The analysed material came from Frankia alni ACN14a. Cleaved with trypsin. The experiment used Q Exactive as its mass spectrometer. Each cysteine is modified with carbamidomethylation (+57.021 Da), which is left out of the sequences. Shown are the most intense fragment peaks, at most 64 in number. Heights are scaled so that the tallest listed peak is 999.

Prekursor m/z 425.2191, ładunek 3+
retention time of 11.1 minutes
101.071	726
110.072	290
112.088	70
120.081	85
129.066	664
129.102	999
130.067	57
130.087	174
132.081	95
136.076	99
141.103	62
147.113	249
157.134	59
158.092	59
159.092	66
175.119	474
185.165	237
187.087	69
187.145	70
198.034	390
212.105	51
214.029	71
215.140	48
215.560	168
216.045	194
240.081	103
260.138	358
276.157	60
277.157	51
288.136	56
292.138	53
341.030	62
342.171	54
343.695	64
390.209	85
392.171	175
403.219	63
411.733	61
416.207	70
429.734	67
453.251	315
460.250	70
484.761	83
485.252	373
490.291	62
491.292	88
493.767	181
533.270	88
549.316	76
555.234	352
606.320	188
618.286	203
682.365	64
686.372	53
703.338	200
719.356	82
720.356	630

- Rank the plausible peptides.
    TWQTAHVM[+15.9949]KR	0.95

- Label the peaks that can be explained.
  {"101.071": "immonium Q", "110.072": "immonium H", "112.088": "immonium R-NH3", "158.092": "y1-NH3+", "159.092": "immonium W", "175.119": "y1+", "260.138": "a2+", "288.136": "b2+", "343.695": "y5++", "429.734": "y7++", "484.761": "y8-H2O++", "485.252": "y8-NH3++", "493.767": "y8++", "549.316": "y4+", "686.372": "y5+"}